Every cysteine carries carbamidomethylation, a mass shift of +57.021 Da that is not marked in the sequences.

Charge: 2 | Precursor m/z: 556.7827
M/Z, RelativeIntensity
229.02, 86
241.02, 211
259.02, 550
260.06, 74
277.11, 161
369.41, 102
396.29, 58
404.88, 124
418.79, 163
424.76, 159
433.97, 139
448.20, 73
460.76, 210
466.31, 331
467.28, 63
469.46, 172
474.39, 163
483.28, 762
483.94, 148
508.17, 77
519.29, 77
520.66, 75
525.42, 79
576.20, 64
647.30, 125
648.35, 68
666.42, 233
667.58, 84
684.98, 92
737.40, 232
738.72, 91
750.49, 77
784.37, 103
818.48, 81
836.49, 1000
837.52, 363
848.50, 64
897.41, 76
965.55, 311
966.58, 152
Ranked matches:
* SKIHAEAVEE | 99%
PTMs: none
Formula: C47H77N13O18
Cleavages seen: 8 of 9
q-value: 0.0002
Organism: Schizosaccharomyces pombe
Observed mass: 1111.551 Da
What each peak is: y2+ 277.11; y5+ 576.20; y6+ 647.30; y7+ 784.37; y8+ 897.41; b4+ 466.31; b6+ 666.42; b7+ 737.40; b7++ 369.41; b8+ 836.49; b8++ 418.79; b9+ 965.55; b9++ 483.28; b4-H2O+ 448.20; b5-H2O+ 519.29; b8-H2O+ 818.48; b4+ isotope 467.28; b6+ isotope 667.58; b8+ isotope 837.52; b9+ isotope 966.58

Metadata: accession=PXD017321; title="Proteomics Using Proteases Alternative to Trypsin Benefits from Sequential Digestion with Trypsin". The biological source of the sample is Schizosaccharomyces pombe OY26. Conditions of this sample: strain: oy26; material: whole cell lysate; extract: in-gel digest with GluC. Digestion enzyme: Glu-C. Measured on LTQ Orbitrap Elite (CID). Expect fragment mass errors of up to 0.5 m/z.